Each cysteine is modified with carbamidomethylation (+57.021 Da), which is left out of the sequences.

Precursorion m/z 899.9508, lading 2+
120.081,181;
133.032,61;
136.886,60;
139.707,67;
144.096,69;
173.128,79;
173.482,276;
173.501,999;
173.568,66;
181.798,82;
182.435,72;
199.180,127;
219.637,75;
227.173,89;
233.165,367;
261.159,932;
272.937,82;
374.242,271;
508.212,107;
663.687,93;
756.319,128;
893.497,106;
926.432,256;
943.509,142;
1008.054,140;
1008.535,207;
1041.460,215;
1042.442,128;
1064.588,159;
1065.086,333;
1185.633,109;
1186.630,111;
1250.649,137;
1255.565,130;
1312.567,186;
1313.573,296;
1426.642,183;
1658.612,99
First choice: FLILGDVDGLMDEFSK (good, 90%)
Modifications: none
Calculated monoisotopic mass: 1797.8859 Da
Explained intensity: 41%
Backbone bonds with an ion: 7 of 15
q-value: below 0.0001
Protein match: Nuclear pore complex protein Nup107 (Nup107, Q8BH74)
Location: 519-534
Protein's organism: Mus musculus
Neutral mass: 1797.887 Da
Residues whose order the peaks leave open: F1-L2, D6-V7, G9-L10, M11-K16
Peak labels:
261.159,b2
233.165,a2
1313.573,y12 iso1
374.242,b3
926.432,y8
1041.460,y9
1312.567,y12
120.081,imm. F
1255.565,y11
756.319,y6

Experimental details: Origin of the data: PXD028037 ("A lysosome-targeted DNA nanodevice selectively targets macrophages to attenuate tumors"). Species: Mus musculus. Digested with trypsin. Acquisition details: instrument Orbitrap Fusion Lumos, fragmentation HCD.